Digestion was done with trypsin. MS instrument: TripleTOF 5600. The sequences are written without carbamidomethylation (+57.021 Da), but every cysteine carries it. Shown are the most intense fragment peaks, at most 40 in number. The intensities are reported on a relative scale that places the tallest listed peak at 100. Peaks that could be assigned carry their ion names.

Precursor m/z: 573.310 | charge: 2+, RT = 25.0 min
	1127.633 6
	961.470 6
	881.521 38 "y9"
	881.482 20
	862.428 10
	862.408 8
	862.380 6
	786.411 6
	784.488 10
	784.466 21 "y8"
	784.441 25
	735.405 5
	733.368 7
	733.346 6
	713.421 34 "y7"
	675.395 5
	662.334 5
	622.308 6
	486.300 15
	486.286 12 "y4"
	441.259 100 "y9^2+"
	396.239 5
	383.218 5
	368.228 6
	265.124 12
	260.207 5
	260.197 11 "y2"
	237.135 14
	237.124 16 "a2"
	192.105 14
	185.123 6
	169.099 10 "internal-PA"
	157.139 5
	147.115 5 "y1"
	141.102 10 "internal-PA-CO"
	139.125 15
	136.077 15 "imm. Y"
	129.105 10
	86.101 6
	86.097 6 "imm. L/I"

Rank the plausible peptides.
1. YTPAGGLPELK [0.99]